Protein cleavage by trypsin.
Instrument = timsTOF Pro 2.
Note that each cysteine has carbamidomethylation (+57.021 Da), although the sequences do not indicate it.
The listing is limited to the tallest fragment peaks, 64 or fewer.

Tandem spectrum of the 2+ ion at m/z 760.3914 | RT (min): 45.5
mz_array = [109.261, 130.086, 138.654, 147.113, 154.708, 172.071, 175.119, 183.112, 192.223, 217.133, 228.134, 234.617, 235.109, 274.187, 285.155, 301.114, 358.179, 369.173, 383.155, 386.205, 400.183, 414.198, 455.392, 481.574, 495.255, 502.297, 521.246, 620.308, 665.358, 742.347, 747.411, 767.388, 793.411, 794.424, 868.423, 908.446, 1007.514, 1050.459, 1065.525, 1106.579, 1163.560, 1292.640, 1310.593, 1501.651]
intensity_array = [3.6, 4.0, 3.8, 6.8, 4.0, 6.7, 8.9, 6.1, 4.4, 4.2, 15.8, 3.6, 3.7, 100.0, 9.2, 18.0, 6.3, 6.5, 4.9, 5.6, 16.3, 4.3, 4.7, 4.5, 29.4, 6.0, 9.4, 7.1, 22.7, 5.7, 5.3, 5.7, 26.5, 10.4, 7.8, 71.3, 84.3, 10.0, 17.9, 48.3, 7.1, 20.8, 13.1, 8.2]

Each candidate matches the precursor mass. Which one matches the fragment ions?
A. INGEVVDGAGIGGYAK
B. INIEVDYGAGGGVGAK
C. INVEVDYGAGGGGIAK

Best fit: A
Ion matches (b and y): 10 for A, 3 for B and 4 for C.

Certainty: near certain, 99%
Ion assignments: 130.086: y1-NH3, 147.113: y1, 172.071: internal NG, 228.134: b2, 235.109: internal YA, 285.155: b3, 301.114: internal NGE, 386.205: a4, 400.183: internal NGEV, 414.198: b4, 495.255: y5, 665.358: y7, 908.446: y10, 1007.514: y11, 1065.525: b12-NH3, 1106.579: y12, 1292.640: y14